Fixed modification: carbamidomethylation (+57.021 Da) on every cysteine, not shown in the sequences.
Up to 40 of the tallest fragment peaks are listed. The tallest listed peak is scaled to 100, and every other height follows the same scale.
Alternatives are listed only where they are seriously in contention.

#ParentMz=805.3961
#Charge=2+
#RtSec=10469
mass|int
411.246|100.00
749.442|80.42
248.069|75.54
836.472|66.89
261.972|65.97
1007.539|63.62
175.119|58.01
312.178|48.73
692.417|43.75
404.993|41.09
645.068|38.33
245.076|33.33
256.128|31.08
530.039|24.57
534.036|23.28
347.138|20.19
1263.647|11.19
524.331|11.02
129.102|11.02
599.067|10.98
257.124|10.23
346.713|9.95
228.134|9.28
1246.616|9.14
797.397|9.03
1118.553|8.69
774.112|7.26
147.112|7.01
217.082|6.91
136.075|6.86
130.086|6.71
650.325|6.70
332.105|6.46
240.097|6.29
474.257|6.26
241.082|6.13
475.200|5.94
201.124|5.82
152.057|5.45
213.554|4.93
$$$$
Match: SCVQQPLFESSLSK (99%)
Calculated monoisotopic mass: 1608.7818 Da
Matched intensity: 23%
Bonds covered: 7 of 13
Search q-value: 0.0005
Protein match: Caspase family p20 domain-containing protein (TRIADDRAFT_30262, B3S772)
Order taken from the database: S1-C2, P6-L7, E9-S13
Identified fragments: {"y1-H2O": 129.102, "y1-NH3": 130.086, "y1": 147.112, "b2": 248.069, "b3": 347.138, "b4": 475.200, "y6": 650.325, "y7": 797.397, "y9": 1007.539, "y10-NH3": 1118.553, "y11-NH3": 1246.616, "y11": 1263.647}

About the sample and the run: The sample was taken from Trichoplax sp. H2. Sample conditions: material: whole animals. Digestion enzyme: trypsin. Peptides were fragmented with HCD and the spectra were recorded on Q Exactive.